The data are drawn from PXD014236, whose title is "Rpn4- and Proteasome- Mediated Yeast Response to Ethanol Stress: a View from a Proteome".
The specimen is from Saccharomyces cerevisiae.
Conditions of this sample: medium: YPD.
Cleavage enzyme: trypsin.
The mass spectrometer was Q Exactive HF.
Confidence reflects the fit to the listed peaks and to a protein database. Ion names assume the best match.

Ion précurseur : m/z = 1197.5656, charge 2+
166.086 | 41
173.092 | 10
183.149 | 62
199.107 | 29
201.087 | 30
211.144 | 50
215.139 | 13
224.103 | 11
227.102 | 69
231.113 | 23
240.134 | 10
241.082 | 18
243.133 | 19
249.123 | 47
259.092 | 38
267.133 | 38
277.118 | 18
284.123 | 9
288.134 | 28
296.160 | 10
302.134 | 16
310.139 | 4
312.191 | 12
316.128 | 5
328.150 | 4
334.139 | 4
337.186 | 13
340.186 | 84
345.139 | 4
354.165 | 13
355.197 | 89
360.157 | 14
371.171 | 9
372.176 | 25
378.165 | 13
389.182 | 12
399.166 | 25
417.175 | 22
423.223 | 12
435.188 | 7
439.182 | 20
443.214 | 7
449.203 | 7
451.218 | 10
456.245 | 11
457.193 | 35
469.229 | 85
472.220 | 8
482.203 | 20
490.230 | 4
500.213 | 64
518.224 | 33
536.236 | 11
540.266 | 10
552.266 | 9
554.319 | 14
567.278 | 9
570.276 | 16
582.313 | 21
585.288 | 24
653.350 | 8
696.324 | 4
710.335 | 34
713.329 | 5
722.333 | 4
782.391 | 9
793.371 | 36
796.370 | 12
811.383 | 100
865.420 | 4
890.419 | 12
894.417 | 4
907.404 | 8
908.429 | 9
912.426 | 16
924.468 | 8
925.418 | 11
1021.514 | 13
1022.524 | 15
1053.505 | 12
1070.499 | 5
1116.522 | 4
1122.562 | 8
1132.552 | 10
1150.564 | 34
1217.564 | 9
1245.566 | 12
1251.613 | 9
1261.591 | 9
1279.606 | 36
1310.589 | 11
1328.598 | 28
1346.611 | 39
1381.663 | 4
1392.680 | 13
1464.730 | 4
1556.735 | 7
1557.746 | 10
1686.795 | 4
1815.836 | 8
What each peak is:
166.086: y1
267.133: y2
277.118: b2
334.139: b3
435.188: b4
536.236: b5
890.419: b8
1116.522: b10
1245.566: b11
1346.611: b12
722.333: b13 2+
1556.735: b14
378.165: y3-H2O
449.203: y4-H2O
316.128: b3-H2O
417.175: b4-H2O
518.224: b5-H2O
1328.598: b12-H2O
713.329: b13-H2O 2+
249.123: a2
1217.564: a11
1557.746: b14 M+1
Possible peptides:
1. EFGTTPEKPEETPLEELAETF, probability 99%
PTMs: none
Explained intensity: 19%
Backbone bonds with an ion: 12 of 20
Protein: Fatty acid synthase subunit alpha (FAS2, P19097)
Position in protein: 193-213
Termini: one end was not made by the enzyme